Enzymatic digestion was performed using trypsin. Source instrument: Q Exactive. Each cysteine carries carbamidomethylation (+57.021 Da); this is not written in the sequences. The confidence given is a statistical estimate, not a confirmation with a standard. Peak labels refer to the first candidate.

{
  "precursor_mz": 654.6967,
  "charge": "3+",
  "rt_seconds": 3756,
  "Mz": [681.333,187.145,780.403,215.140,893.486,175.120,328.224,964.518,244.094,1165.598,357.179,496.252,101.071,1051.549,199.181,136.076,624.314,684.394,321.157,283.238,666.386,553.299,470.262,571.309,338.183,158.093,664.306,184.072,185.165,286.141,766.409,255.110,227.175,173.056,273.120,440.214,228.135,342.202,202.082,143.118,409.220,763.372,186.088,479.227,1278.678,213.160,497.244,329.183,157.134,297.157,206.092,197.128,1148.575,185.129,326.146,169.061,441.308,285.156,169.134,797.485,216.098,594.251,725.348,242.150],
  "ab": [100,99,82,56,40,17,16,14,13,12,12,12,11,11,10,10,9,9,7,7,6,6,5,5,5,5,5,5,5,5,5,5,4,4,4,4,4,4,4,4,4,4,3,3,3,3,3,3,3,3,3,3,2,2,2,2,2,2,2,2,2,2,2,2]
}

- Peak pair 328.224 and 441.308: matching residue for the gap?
  Delta = 113.084; match: leucine or isoleucine (L/I) (residue mass 113.084).

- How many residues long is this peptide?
  19 residues long.

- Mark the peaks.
  y1 (175.120) | y2 (338.183) | y3 (409.220) | y4 (496.252) | y5 (624.314) | y6 (681.333) | y7 (780.403) | y8 (893.486) | y9 (964.518) | y10 (1051.549) | y11 (1165.598) | y12 (1278.678) | b2 (215.140) | b3 (328.224) | b4 (441.308) | b7 (684.394) | b8 (797.485) | y1-17 (158.093) | y2-17 (321.157) | y4-17 (479.227) | y6-17 (664.306) | y7-17 (763.372) | y11-17 (1148.575) | b2-18 (197.128) | b7-18 (666.386) | a2 (187.145) | internal-AL-28 (157.134) | internal-DG (173.056) | internal-NS-18 (184.072) | internal-AL (185.129) | internal-IV-28 (185.165) | internal-GQ (186.088) | internal-II-28 (199.181) | internal-NS (202.082) | internal-IV (213.160) | internal-QS (216.098) | internal-II (227.175) | internal-LN (228.135) | internal-GAL (242.150) | internal-DGA (244.094) | internal-NSA-18 (255.110) | internal-NSA (273.120) | internal-VGQ (285.156) | internal-IDG (286.141) | internal-IID (342.202) | internal-IDGA (357.179) | imm Q (101.071) | imm Y (136.076)

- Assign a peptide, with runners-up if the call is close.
  - TIIIDGALNSAIVGQSAYR	confident

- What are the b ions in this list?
  b2, b3, b4, b7 and b8.